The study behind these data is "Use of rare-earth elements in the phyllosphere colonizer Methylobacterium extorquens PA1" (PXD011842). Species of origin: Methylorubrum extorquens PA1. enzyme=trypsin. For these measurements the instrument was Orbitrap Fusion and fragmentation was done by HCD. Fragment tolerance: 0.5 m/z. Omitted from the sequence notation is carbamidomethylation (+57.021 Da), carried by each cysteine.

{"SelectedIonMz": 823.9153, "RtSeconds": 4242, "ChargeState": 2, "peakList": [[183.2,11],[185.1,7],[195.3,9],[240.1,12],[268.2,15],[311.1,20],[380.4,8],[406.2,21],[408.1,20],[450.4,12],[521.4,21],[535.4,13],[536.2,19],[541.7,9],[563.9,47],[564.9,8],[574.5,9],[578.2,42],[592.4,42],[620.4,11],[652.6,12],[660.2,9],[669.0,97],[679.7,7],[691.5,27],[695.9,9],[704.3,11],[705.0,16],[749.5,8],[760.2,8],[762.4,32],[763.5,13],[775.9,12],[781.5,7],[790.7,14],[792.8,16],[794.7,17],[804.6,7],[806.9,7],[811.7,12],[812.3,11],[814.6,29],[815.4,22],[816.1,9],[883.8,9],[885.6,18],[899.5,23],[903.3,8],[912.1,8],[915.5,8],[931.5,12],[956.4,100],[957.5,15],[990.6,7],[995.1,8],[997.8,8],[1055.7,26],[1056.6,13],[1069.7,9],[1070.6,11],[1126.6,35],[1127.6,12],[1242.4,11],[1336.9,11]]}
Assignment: [Gln->pyro-Glu]-QQAPLGLGHAVWCAR
Posterior probability: 0.99
Could also be: none
Molecular formula: C73H111N23O19S | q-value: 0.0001 | Protein: UTP--glucose-1-phosphate uridylyltransferase (galU, A0A2N9AP30) | Protein positions: 110-124 | Stretches of unproven order: Q1-Q2, A10-V11, C13-R15
Peaks accounted for:
mz,ion
240.1,b2
311.1,b3
380.4,a4
406.2,y3
408.1,b4
450.4,y7²⁺
521.4,b5
535.4,y9²⁺
563.9,y10²⁺
574.5,y4-H2O
578.2,b6
592.4,y4
620.4,y11²⁺
669.0,y12²⁺
691.5,y5 or b7
762.4,y6
763.5,y6 iso1
885.6,b9
899.5,y7
956.4,y8
957.5,y8 iso1
1055.7,b11
1056.6,b11 iso1
1069.7,y9
1126.6,y10
1127.6,y10 iso1
1336.9,y12